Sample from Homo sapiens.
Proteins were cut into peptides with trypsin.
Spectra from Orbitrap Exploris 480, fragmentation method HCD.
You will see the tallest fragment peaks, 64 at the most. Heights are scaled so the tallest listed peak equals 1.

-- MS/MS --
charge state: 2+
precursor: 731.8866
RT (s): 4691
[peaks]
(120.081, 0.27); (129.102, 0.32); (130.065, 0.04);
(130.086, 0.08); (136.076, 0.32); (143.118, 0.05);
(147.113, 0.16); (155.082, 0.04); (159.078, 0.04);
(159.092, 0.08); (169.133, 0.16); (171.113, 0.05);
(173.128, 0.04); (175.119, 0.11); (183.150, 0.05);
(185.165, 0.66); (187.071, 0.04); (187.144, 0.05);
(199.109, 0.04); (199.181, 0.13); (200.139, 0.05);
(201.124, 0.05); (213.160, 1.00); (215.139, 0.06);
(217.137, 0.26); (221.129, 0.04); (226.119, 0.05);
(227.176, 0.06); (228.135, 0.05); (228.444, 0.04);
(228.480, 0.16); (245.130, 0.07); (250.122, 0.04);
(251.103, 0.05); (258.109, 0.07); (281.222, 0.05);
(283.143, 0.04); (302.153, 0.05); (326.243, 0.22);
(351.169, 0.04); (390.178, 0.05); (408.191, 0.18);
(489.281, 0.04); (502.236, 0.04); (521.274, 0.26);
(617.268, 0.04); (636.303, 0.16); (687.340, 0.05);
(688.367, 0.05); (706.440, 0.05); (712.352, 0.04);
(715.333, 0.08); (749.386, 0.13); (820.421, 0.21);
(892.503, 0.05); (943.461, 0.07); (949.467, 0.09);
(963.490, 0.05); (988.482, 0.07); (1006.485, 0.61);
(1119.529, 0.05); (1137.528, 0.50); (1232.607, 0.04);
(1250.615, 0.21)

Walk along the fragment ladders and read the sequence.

Precursor (2+) at m/z 731.8866: neutral mass 1461.759 Da.

y series, read from the C-terminus, starting from water plus a proton (19.018):
y1 147.113: +128.095 = K
y2 250.122: +103.009 = C
y3 351.169: +101.047 = T
y4 408.191: +57.022 = G
y5 521.274: +113.083 = L/I
y6 636.303: +115.029 = D
y7 749.386: +113.083 = L/I
y8 820.421: +71.035 = A
y9 949.467: +129.046 = E
y10 1006.485: +57.018 = G
y11 1137.528: +131.043 = M
y12 1250.615: +113.087 = L/I
The gap from the last y ion to the whole peptide (MH+) is 212.15, which corresponds to a gap that may be L/I + V (this step gives no order)

b series, reading in from the N-terminus, initial value a proton (1.007):
b2 213.160: +212.153 = a gap that may be L/I + V (this step gives no order)
b3 326.243: +113.083 = L/I

These singly charged ions give only part of the sequence: {212.153}LMGEALDLGTCK. Leu and Ile weigh the same, so both are written L.

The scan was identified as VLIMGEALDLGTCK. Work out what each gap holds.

212.153 Da is VL, whose residues add up to 212.152.
Total: 1461.757 Da calculated, 1461.759 Da from the precursor.

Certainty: 0.99
Peak identities: y(1)-H2O (129.10), y(1)-NH3 (130.09), internal LG-CO (143.12), y(1) (147.11), internal GT (159.08), internal LG (171.11), a(2) (185.17), internal GE (187.07), internal LI-CO (199.18), b(2) (213.16), internal IM-CO (217.14), internal LI (227.18), internal IM (245.13), y(2) (250.12), internal GEA (258.11), internal IMG (302.15), b(3) (326.24), y(3) (351.17), y(4)-H2O (390.18), y(4) (408.19), y(5) (521.27), y(6) (636.30), y(7) (749.39), y(8) (820.42), y(9) (949.47), y(10)-H2O (988.48), y(10) (1006.49), y(11) (1137.53), y(12)-H2O (1232.61), y(12) (1250.62)